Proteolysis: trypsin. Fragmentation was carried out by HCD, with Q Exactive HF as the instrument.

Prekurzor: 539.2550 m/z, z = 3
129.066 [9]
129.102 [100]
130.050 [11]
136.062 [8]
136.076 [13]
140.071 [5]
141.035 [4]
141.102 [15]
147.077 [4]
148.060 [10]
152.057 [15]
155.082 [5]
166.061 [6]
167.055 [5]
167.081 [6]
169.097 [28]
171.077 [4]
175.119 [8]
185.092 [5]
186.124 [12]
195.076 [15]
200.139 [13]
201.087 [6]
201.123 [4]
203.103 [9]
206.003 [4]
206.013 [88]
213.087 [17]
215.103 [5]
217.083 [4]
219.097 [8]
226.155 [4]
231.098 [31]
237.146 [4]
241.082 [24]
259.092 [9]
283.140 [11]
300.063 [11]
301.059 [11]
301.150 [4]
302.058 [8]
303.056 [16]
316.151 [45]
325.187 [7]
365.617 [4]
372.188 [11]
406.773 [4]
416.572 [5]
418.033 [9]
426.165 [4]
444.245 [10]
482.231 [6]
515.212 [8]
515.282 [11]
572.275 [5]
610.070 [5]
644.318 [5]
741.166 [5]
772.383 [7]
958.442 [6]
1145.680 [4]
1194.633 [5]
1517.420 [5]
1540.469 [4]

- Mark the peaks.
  {"y1-H2O": 130.050, "y1": 148.060, "y2-H2O": 201.087, "y2": 219.097, "a2": 231.098, "b2-H2O": 241.082, "b2": 259.092, "internal DGK": 301.150, "y3": 316.151, "internal DGKA": 372.188, "y4": 444.245, "y5": 515.282, "y6": 644.318, "y8": 772.383, "y10": 958.442}

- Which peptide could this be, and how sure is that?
  - EEVDGKADGAEAKPAE 0.99

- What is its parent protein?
  Myosin-9 (MYH9, P35579), residues 1945 to 1960.

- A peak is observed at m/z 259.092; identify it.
  m/z 259.092 corresponds to b2, i.e. the first 2 residues (EE), charge 1+.

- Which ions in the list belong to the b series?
  b2.